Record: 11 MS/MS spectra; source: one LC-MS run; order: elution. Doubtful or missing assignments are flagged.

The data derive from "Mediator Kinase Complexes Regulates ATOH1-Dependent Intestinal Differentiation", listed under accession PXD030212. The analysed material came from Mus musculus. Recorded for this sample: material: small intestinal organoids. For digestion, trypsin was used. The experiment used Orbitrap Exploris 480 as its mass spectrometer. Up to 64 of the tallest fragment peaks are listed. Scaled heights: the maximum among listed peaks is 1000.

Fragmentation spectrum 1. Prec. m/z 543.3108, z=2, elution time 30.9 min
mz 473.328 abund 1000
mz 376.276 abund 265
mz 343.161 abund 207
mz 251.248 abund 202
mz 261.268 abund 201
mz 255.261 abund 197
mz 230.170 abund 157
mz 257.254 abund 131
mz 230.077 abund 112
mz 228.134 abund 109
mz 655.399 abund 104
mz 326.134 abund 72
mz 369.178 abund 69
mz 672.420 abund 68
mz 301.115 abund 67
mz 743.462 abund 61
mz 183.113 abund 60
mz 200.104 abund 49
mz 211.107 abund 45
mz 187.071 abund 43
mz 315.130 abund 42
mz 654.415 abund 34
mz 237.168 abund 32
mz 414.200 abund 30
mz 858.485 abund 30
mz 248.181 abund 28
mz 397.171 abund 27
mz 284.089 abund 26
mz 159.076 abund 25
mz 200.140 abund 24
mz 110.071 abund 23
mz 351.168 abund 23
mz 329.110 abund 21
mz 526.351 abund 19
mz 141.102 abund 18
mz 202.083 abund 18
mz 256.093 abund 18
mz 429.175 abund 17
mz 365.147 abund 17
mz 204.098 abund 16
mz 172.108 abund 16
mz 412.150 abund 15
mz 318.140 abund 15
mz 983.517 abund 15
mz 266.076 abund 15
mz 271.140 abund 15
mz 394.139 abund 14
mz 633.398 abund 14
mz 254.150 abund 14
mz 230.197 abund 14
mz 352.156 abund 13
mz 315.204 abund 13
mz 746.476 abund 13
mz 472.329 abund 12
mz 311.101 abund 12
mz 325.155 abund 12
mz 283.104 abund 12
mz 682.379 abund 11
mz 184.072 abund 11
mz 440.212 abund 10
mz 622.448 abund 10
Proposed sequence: LNDAQAPK[TMT6plex] - confident
Modified residues: a TMT 6/10/11-plex tag on K8 | Calculated mass: 1084.6080 Da | Precursor error: -0.8 ppm | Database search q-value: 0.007
Annotation: y1 (376.276), y2 (473.328), y4 (672.420), y5 (743.462), y6 (858.485), b2 (228.134), b3 (343.161), b4 (414.200), y3-H2O (526.351), y4-H2O (654.415), y4-NH3 (655.399), b2-NH3 (211.107), b3-NH3 (326.134), b4-NH3 (397.171), a2 (200.140), internal DA-CO (159.076), internal AQ-CO (172.108), internal DA (187.071), internal AQ (200.104), internal ND-CO (202.083), internal ND (230.077), internal AQA (271.140), internal NDA (301.115), internal DAQ (315.130), internal NDAQ (429.175), cleaved tag (230.170)

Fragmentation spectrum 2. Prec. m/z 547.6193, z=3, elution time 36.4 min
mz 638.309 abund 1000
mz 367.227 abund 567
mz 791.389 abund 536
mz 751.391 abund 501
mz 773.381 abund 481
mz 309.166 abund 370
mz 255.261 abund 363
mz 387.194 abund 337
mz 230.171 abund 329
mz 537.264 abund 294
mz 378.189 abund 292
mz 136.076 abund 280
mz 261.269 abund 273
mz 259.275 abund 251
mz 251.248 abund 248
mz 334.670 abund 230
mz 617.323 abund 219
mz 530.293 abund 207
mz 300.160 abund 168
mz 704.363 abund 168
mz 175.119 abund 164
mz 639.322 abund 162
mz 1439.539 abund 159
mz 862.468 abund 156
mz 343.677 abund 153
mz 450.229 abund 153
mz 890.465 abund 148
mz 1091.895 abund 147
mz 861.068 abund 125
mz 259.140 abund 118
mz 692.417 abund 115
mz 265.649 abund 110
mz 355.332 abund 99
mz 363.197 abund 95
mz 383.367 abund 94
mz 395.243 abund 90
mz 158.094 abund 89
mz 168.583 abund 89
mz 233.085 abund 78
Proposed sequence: [TMT6plex]-HYSSSVITSSSTR - confident
Modified residues: a TMT 6/10/11-plex tag on the N-terminus | Calculated mass: 1639.8369 Da | Precursor error: -0.5 ppm | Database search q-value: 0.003
Annotation: y1 (175.119), y3 (363.197), y4 (450.229), y5 (537.264), y6 (638.309), y7 (751.391), b1 (367.227), b2 (530.293), b2++ (265.649), b3 (617.323), b3++ (309.166), b4 (704.363), b5 (791.389), b6 (890.465), y1-NH3 (158.094), y2-NH3 (259.140), b3-H2O++ (300.160), b4-H2O++ (343.677), b5-H2O (773.381), b5-H2O++ (387.194), imm. Y (136.076), cleaved tag (230.171)

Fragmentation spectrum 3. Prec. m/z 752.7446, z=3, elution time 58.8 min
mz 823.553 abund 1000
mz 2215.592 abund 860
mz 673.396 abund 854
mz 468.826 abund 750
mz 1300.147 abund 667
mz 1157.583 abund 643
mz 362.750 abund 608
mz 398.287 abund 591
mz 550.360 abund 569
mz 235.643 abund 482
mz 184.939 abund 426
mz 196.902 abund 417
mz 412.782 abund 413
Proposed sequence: [TMT6plex]-K[TMT6plex]HVIYMDAPAPEN[Deamidated]GVR - likely
Annotation: b2++ (362.750), b3 (823.553), b4++ (468.826), b5++ (550.360), b7++ (673.396)

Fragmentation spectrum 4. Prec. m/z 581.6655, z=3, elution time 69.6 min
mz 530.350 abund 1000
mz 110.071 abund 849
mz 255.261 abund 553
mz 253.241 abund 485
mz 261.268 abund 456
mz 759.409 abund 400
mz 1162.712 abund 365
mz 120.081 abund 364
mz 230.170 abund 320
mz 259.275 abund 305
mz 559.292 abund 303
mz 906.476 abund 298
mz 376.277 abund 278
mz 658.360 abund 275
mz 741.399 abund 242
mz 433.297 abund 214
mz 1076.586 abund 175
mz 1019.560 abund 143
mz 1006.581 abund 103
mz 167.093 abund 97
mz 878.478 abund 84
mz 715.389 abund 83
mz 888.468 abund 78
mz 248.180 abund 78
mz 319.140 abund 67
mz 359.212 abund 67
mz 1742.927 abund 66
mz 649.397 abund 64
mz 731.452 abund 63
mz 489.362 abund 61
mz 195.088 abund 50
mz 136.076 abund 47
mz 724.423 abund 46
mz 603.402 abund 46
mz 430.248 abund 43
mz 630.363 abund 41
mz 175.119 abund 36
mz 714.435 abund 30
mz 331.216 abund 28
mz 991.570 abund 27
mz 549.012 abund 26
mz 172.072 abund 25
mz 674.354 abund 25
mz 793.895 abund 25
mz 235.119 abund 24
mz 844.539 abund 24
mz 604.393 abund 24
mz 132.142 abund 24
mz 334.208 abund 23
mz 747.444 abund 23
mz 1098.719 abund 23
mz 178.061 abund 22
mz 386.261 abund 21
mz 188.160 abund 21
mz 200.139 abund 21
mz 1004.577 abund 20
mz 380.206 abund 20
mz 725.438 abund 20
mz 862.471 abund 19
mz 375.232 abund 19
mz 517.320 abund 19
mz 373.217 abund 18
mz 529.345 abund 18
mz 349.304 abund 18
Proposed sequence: [TMT6plex]-Q[Deamidated]AEVTFLGHPGK[TMT6plex] - confident
Modified residues: a TMT 6/10/11-plex tag on the N-terminus, deamidation on Q1 and a TMT 6/10/11-plex tag on K12 | Calculated mass: 1741.9769 Da | Precursor error: -1.3 ppm | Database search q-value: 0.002
Annotation: y1 (376.277), y2 (433.297), y3 (530.350), y4++ (334.208), y5 (724.423), b1 (359.212), b2 (430.248), b3 (559.292), b4 (658.360), b5 (759.409), b6 (906.476), b7 (1019.560), b8 (1076.586), y4-H2O (649.397), b5-H2O (741.399), b6-H2O (888.468), a1 (331.216), a4 (630.363), a6 (878.478), a7 (991.570), internal GH-CO (167.093), internal GH (195.088), internal HP (235.119), imm. H (110.071), imm. F (120.081), cleaved tag (230.170)

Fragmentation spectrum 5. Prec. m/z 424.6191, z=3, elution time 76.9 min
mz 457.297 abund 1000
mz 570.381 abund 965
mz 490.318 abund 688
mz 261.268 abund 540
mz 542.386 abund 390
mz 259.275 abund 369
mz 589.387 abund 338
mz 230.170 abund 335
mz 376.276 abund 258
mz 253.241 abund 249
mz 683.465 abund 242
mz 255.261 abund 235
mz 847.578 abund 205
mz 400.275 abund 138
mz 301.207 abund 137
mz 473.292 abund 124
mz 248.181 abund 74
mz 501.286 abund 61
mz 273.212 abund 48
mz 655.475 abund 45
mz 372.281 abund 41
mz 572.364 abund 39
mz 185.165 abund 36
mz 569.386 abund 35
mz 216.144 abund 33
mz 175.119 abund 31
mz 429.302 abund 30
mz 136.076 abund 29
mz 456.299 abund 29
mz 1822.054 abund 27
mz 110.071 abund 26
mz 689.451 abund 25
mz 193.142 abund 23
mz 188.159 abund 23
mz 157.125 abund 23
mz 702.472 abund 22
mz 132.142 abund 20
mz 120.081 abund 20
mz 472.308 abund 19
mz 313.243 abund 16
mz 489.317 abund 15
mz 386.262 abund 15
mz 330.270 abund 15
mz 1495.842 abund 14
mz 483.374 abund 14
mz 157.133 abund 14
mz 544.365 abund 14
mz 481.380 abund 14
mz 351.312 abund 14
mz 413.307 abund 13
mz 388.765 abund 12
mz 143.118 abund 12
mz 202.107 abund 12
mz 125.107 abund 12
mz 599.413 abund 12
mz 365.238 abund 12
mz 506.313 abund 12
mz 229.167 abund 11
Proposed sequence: [TMT6plex]-AVGIIVNK[TMT6plex] - confident
Modified residues: a TMT 6/10/11-plex tag on the N-terminus and a TMT 6/10/11-plex tag on K8 | Calculated mass: 1270.8379 Da | Precursor error: -1.9 ppm | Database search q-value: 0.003
Annotation: y1 (376.276), y2 (490.318), y3 (589.387), y4 (702.472), b1 (301.207), b2 (400.275), b3 (457.297), b4 (570.381), b5 (683.465), y2-H2O (472.308), y2-NH3 (473.292), y3-NH3 (572.364), a1 (273.212), a2 (372.281), a3 (429.302), a4 (542.386), cleaved tag (230.170)

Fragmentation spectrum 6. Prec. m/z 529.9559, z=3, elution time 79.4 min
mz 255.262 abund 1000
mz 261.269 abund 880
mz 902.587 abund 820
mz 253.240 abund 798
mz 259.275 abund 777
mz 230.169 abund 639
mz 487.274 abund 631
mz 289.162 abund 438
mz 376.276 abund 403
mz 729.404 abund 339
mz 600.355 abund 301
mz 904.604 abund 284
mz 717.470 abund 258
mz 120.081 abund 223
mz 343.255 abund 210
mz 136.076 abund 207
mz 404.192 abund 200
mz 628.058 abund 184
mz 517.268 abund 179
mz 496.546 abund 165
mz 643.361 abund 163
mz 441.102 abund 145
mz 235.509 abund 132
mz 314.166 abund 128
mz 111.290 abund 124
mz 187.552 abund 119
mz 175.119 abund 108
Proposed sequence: [TMT6plex]-QQ[Deamidated]LETLQLDGGR - likely / [TMT6plex]-Q[Deamidated]QLETLQLDGGR - unlikely
The peaks do not settle the modification site.
Annotation (top candidate): y1 (175.119), y3 (289.162), y4 (404.192), y5 (517.268), b2 (487.274), b3 (600.355), b4 (729.404), y6-H2O++ (314.166), cleaved tag (230.169)

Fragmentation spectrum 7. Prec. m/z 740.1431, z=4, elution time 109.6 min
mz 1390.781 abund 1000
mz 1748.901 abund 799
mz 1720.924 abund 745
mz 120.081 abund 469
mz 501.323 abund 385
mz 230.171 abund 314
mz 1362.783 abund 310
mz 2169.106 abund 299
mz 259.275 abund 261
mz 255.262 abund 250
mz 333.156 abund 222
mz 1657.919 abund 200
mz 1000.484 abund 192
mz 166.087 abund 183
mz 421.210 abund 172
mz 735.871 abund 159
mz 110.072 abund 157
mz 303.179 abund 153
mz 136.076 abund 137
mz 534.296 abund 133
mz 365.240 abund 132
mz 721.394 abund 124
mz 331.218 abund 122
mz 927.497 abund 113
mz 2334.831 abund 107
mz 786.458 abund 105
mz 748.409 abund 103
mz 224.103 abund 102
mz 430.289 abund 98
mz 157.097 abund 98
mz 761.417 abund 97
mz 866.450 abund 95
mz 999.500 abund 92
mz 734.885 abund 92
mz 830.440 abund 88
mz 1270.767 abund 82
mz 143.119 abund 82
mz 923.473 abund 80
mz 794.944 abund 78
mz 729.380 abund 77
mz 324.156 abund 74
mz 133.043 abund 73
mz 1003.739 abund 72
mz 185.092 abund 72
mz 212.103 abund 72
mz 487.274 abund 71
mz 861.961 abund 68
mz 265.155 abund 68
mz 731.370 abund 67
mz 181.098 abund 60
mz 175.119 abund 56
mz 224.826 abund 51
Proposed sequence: [TMT6plex]-TVAPSTC[Carbamidomethyl]SK[TMT6plex]PTC[Carbamidomethyl]PPPELLGGPSVF - probable
Modified residues: a TMT 6/10/11-plex tag on the N-terminus, carbamidomethylation on C7, a TMT 6/10/11-plex tag on K9 and carbamidomethylation on C12 | Calculated mass: 2956.5444 Da | Precursor error: -0.4 ppm | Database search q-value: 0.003
Annotation: y1 (166.087), y2 (265.155), b1 (331.218), b2 (430.289), b3 (501.323), b6 (786.458), b9 (1390.781), b11++ (794.944), b12 (1748.901), b13++ (923.473), b16 (2169.106), b12-NH3++ (866.450), a9 (1362.783), a12 (1720.924), internal PS-CO (157.097), internal PS (185.092), internal GGP (212.103), internal PPE (324.156), internal PPPE (421.210), internal PPPEL (534.296), imm. F (120.081), imm. C(cam) (133.043), cleaved tag (230.171)

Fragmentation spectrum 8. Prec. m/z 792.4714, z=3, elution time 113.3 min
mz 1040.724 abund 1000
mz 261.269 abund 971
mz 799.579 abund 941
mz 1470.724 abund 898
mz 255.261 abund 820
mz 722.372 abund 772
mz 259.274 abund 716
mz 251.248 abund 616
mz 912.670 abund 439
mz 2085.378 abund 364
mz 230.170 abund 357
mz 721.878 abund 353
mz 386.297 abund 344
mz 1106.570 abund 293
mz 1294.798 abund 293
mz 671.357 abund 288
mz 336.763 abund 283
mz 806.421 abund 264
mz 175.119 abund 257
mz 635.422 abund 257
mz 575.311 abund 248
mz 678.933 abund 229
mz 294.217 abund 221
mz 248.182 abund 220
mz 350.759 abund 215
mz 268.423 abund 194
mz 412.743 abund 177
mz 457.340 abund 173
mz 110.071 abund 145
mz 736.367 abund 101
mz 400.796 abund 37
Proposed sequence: [TMT6plex]-K[TMT6plex]LVLQVESLTTELSAER selected as M+1 - confident
Modified residues: a TMT 6/10/11-plex tag on the N-terminus and a TMT 6/10/11-plex tag on K1 | Calculated mass: 2373.3885 Da | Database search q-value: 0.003
Annotation: y1 (175.119), y5 (575.311), y10 (1106.570), b1++ (294.217), b2++ (350.759), b3 (799.579), b4 (912.670), b5 (1040.724), cleaved tag (230.170)

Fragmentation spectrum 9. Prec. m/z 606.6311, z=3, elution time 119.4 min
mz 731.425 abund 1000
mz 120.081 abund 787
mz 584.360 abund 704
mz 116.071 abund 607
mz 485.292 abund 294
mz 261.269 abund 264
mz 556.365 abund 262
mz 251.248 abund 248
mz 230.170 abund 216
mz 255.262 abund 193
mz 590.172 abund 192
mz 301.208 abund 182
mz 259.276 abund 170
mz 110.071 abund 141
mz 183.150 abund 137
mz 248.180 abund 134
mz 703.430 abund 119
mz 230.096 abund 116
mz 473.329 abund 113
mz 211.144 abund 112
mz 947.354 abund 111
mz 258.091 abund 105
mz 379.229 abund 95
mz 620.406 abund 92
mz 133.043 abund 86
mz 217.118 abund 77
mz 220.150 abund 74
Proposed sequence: [TMT6plex]-APSVFPLAPC[Carbamidomethyl]C[Carbamidomethyl]GDTP - probable
Modified residues: a TMT 6/10/11-plex tag on the N-terminus, carbamidomethylation on C10 and carbamidomethylation on C11 | Calculated mass: 1816.8691 Da | Precursor error: +1.3 ppm | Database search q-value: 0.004
Annotation: y1 (116.071), y2 (217.118), b1 (301.208), b3 (485.292), b4 (584.360), b5 (731.425), a4 (556.365), a5 (703.430), internal PL-CO (183.150), internal PL (211.144), internal PC[Carbamidomethyl]-CO (230.096), internal PC[Carbamidomethyl] (258.091), internal PC[Carbamidomethyl]C[Carbamidomethyl]GD (590.172), imm. F (120.081), imm. C(cam) (133.043), cleaved tag (230.170)

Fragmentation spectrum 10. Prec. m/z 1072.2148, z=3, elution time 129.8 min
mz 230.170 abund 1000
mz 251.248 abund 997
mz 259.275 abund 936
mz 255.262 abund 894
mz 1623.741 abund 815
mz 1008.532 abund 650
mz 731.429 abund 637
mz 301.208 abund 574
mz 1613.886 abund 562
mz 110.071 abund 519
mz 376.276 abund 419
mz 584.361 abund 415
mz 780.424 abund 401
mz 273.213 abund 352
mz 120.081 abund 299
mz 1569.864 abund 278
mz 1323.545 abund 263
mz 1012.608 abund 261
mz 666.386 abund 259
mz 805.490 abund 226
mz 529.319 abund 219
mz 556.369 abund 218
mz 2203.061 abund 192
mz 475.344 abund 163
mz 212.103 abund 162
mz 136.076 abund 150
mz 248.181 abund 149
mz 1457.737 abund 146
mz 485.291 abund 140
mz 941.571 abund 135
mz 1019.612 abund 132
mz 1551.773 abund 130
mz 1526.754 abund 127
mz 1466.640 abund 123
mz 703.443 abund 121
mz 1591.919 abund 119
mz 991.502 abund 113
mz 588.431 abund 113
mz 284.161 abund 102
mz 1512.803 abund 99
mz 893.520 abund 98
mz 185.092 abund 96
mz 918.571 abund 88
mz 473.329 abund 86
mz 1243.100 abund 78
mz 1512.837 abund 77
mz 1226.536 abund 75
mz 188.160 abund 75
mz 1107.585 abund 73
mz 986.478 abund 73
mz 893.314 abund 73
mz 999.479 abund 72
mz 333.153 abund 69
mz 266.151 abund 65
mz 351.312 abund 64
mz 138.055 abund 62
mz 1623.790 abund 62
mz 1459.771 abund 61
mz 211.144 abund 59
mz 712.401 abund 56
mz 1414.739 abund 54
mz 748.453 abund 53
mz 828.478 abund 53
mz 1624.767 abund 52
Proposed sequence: [TMT6plex]-APSVFPLAPC[Carbamidomethyl]C[Carbamidomethyl]GDTPSSTVTLGC[Carbamidomethyl]LVK[TMT6plex] with a sodium ion in place of a proton (+21.982 Da); the site is not settled - probable
Annotation: y1 (376.276), y2 (475.344), y3 (588.431), y4 (748.453), y5 (805.490), y6 (918.571), y7 (1019.612), y13 (1591.919), y18 (2203.061), y25++ (1457.737), b1 (301.208), b3 (485.291), b4 (584.361), b5 (731.429), b6 (828.478), b7 (941.571), b8 (1012.608), b13 (1623.741), a1 (273.213), a4 (556.369), internal PSV-H2O (266.151), internal PSV (284.161), imm. F (120.081), cleaved tag (230.170)

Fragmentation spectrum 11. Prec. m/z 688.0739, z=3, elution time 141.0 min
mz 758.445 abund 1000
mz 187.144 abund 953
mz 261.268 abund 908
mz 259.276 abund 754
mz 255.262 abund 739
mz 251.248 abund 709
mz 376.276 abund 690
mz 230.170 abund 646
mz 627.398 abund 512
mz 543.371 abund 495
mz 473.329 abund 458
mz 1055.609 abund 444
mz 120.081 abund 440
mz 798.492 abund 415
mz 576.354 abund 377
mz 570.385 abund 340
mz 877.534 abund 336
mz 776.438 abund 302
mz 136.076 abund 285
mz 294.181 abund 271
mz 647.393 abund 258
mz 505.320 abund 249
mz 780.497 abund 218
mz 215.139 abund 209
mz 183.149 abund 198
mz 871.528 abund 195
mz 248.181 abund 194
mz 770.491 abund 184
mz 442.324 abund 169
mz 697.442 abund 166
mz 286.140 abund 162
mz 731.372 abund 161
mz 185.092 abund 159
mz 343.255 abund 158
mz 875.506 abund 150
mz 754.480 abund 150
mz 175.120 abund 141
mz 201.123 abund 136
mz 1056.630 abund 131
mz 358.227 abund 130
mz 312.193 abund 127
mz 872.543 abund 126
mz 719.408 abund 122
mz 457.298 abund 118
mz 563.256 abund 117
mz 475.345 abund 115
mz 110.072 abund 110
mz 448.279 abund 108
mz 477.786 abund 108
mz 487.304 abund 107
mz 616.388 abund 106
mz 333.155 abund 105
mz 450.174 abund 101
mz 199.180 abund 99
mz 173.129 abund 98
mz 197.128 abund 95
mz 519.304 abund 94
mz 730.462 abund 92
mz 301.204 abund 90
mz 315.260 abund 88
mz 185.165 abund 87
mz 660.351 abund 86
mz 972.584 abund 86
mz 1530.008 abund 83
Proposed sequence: [TMT6plex]-QVIGMLTTLVEAAEK[TMT6plex] selected as M+1 - confident
Modified residues: a TMT 6/10/11-plex tag on the N-terminus and a TMT 6/10/11-plex tag on K15 | Calculated mass: 2060.1957 Da | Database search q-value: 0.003
Annotation: y1 (376.276), y2 (505.320), y3 (576.354), y4 (647.393), y5 (776.438), y6 (875.506), b1 (358.227), b2 (457.298), b3 (570.385), b4 (627.398), b5 (758.445), b6 (871.528), b7 (972.584), y2-H2O (487.304), b8-H2O (1055.609), cleaved tag (230.170)